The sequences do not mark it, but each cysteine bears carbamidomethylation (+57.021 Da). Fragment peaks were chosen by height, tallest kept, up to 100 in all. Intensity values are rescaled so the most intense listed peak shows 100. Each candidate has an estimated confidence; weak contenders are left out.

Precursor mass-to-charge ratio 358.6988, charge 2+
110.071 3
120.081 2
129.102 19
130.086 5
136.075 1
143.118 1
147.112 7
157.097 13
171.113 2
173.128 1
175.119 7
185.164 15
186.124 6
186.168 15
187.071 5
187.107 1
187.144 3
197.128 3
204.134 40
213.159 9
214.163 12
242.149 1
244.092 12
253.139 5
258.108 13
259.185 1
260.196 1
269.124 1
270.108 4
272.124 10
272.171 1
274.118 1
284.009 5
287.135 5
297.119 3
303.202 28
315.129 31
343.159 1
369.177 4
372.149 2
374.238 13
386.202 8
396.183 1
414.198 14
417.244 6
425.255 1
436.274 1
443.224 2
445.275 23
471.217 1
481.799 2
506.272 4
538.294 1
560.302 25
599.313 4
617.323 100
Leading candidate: VGDAAVGK, 99%
Elemental formula: C30H53N9O11; Precursor mass error: -4.7 ppm; Bond coverage: 7 of 7; Protein match: Ras-related protein Rab-7L1 (RAB29, O14966); Location: 13-20; Order not fixed by the main ion series: none
Matched peaks: {"y1": 147.112, "y2": 204.134, "y3": 303.202, "y4": 374.238, "y5": 445.275, "y6": 560.302, "y7": 617.323, "b2": 157.097, "b3": 272.124, "b4": 343.159, "b5": 414.198, "y1-NH3": 130.086, "y2-H2O": 186.124, "y2-NH3": 187.107, "y7-H2O": 599.313, "b5-H2O": 396.183, "a2": 129.102, "a5": 386.202, "internal AV-CO": 143.118, "internal AV": 171.113, "internal DA": 187.071, "internal AAV": 242.149, "internal GDA": 244.092, "internal DAA": 258.108, "internal GDAA": 315.129}

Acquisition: Material from Homo sapiens was analysed. Spectra were acquired by HCD fragmentation.